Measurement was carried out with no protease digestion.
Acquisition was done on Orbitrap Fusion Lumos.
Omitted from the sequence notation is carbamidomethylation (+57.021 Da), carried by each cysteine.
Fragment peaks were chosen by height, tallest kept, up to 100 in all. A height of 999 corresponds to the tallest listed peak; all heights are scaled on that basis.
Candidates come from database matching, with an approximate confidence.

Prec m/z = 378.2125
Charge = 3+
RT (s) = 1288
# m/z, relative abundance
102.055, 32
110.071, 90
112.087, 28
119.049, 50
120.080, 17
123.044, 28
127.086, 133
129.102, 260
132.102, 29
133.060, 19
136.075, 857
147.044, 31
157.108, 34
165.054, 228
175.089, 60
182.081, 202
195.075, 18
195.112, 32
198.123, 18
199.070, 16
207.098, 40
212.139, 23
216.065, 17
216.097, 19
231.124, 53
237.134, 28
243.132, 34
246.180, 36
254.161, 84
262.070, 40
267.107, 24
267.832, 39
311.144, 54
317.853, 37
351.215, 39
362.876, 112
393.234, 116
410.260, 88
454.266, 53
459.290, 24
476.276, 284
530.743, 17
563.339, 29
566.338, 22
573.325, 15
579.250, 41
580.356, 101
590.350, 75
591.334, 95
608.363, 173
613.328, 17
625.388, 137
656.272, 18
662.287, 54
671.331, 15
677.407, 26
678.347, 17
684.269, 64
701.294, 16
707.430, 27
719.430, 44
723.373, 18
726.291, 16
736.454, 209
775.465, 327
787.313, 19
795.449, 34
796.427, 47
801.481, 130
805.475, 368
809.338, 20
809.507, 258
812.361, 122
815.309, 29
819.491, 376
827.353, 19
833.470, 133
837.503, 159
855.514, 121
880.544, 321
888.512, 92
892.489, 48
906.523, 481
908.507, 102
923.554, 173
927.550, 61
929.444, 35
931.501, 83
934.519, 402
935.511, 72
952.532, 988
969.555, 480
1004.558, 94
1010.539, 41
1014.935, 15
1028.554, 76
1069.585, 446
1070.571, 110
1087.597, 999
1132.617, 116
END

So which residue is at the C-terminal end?
Y, that is, tyrosine.

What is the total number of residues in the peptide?
Residue count: 9.

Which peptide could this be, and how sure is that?
RPRPTKTNY (99%)

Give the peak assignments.
136.075 (imm(Y)) | 934.519 (b8-NH3) | 819.491 (b7-H2O) | 476.276 (b8++) | 809.507 (a7) | 736.454 (b6) | 182.081 (y1) | 608.363 (b5) | 837.503 (b7) | 1132.617 (p) | 393.234 (b3-NH3) | 580.356 (int. PRPTK) | 591.334 (b5-NH3) | 410.260 (b3) | 254.161 (b2) | 590.350 (b5-H2O) | 719.430 (b6-NH3) | 351.215 (int. PRP) | 237.134 (b2-NH3) | 112.087 (imm(R-NH3))

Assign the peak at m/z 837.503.
m/z 837.503: b7, the first 7 residues (RPRPTKT), charge 1+.

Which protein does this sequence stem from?
Zinc finger CCCH domain-containing protein 7A (ZC3H7A, Q8IWR0, Homo sapiens), residues 491 to 499.

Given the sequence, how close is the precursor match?
m/z calculated: 378.2122. Resulting error: +0.7 ppm.